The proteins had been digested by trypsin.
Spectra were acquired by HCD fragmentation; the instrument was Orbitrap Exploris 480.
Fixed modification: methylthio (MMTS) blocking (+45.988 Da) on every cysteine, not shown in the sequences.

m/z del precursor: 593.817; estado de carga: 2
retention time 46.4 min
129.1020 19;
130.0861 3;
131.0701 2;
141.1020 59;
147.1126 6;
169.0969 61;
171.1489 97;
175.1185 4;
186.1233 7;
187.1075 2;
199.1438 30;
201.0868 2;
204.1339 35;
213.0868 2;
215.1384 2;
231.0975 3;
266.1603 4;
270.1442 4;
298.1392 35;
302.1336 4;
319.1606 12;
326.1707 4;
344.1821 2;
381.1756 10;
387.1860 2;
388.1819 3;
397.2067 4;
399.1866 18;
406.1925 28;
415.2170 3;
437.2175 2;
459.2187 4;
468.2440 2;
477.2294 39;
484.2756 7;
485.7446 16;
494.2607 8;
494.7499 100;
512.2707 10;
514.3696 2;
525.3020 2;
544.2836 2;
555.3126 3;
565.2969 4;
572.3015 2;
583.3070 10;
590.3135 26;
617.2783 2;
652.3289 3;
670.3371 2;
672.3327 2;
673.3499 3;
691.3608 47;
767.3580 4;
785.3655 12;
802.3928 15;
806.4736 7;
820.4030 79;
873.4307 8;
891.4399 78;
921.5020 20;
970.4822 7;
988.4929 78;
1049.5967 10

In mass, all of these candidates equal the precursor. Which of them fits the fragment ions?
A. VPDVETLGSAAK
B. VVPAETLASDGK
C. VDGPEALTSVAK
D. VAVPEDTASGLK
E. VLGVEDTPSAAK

(B)
For the b and y ions, the match counts are 2 for A, 13 for B, 2 for C, 4 for D and 2 for E.

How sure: 99%
Fragment matches:
m/z 129.1020: y1-H2O
m/z 130.0861: y1-NH3
m/z 141.1020: int(PA-CO)
m/z 147.1126: y1
m/z 169.0969: int(PA)
m/z 171.1489: a2
m/z 186.1233: y2-H2O
m/z 187.1075: y2-NH3
m/z 199.1438: b2
m/z 201.0868: int(AE)
m/z 204.1339: y2
m/z 213.0868: int(ET-H2O)
m/z 215.1384: int(TL)
m/z 231.0975: int(ET)
m/z 298.1392: int(PAE)
m/z 302.1336: y3-NH3
m/z 319.1606: y3
m/z 326.1707: int(ETL-H2O)
m/z 344.1821: int(ETL)
m/z 387.1860: int(LASD)
m/z 388.1819: y4-H2O
m/z 397.2067: int(VPAE)
m/z 399.1866: int(PAET)
m/z 406.1925: y4
m/z 415.2170: int(AETL)
m/z 437.2175: y9-H2O^2
m/z 459.2187: y5-H2O
m/z 477.2294: y5
m/z 485.7446: y10-H2O^2
m/z 494.7499: y10^2
m/z 512.2707: int(PAETL)
m/z 544.2836: y11^2
m/z 572.3015: y6-H2O
m/z 583.3070: int(PAETLA)
m/z 590.3135: y6
m/z 673.3499: y7-H2O
m/z 691.3608: y7
m/z 802.3928: y8-H2O
m/z 820.4030: y8
m/z 873.4307: y9-H2O
m/z 891.4399: y9
m/z 970.4822: y10-H2O
m/z 988.4929: y10
Likely also present: HKDYEIIIR [z=2] - y1 175.1185, b2 266.1603, y4 514.3696, y6 806.4736, y7 921.5020, y8 1049.5967